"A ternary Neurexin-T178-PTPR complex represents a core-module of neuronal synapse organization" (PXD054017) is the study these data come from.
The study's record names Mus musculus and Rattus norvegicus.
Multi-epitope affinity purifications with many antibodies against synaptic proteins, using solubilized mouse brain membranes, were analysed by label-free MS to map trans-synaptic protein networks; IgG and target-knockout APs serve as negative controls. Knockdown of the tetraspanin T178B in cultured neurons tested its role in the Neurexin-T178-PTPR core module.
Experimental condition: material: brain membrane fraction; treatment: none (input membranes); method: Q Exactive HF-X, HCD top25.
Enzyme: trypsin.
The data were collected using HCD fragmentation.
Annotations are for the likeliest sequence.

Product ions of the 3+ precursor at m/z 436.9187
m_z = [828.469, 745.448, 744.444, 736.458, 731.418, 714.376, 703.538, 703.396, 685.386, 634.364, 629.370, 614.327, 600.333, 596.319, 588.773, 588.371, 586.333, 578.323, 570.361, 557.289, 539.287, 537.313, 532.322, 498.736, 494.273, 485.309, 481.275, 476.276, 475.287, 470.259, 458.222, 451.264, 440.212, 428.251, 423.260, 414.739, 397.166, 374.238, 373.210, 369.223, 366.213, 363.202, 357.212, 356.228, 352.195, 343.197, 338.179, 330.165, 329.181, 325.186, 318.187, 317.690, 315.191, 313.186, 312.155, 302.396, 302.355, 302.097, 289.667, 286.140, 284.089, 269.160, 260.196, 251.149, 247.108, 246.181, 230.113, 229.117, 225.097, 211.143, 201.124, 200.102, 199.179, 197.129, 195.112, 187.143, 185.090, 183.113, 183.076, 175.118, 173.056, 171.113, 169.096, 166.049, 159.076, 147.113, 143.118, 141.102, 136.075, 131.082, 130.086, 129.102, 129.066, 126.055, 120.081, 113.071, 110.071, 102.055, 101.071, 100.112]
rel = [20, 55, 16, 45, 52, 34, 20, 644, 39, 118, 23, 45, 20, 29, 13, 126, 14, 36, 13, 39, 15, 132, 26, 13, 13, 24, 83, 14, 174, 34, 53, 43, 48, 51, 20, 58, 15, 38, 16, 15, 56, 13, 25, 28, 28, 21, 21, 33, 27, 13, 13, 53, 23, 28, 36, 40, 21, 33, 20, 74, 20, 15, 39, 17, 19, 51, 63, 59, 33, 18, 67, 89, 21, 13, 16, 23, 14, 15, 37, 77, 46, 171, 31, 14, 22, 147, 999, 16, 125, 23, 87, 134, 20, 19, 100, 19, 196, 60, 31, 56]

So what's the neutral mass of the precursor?
In daltons, 1307.734, from (m/z − 1.00728) × 3.

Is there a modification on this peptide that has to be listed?
Modifications to report: none.

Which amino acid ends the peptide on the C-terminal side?
Arginine, i.e. R.

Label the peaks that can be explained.
101.071: imm(Q), 175.118: y1+, 183.076: b2-NH3+, 200.102: b2+, 269.160: y5++, 313.186: b3+, 317.690: y6++, 318.187: y6++ M+1, 352.195: y3-NH3+, 366.213: y7++, 369.223: y3+, 414.739: y8++, 481.275: b5+, 537.313: y5+, 578.323: b6+, 634.364: y6+, 731.418: y7+, 828.469: y8+

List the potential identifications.
AQLPAPPPPAPPR
Confidence: confident, 99%

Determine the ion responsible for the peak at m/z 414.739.
m/z: 414.739 | Ion: y8++ | Description: the last 8 residues (PPPPAPPR), charge 2+

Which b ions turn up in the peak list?
b2, b3, b5 and b6.

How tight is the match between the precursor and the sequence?
The m/z should be 436.9189 in theory, so the error is -0.6 ppm.